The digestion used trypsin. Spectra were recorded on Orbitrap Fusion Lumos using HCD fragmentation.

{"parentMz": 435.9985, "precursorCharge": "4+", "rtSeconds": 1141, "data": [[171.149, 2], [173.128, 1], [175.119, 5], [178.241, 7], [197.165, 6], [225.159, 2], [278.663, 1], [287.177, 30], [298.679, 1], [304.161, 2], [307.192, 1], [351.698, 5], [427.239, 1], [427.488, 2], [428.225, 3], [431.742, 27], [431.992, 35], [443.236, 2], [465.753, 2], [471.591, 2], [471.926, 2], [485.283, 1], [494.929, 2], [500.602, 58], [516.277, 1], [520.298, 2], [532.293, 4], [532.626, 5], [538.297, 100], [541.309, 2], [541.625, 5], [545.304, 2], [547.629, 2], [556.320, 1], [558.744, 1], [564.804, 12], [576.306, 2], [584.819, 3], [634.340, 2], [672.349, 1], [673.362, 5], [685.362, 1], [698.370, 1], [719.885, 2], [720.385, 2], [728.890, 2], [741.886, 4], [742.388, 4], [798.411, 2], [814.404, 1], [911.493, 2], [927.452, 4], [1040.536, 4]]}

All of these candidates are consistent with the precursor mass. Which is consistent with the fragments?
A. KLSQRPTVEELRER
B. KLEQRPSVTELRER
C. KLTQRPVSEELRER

It's A: KLSQRPTVEELRER. Matching the b and y ions to the spectrum gives 13 for A, 8 for B and 8 for C.

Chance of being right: 0.99
Ions assigned: 538.297 -> y(13)+++, 500.602 -> y(12)+++, 431.992 -> p-NH3++++ iso1, 287.177 -> y(4)++, 431.742 -> p-NH3++++, 564.804 -> y(9)++, 175.119 -> y(1), 351.698 -> y(5)++, 742.388 -> y(12)-NH3++ iso1, 741.886 -> y(12)-NH3++, 584.819 -> b(10)++, 576.306 -> b(10)-NH3++, 471.926 -> y(11)+++ iso1, 443.236 -> y(3)-NH3, 465.753 -> y(7)++, 225.159 -> b(2)-NH3, 471.591 -> y(11)+++, 634.340 -> y(10)-NH3++, 520.298 -> b(9)++, 304.161 -> y(2), 698.370 -> y(11)-NH3++, 556.320 -> y(4)-NH3, 516.277 -> y(8)++, 298.679 -> b(5)-NH3++, 485.283 -> internal LSQR, 814.404 -> y(6)-NH3, 278.663 -> y(4)-NH3++, 307.192 -> b(5)++, 685.362 -> y(5)-NH3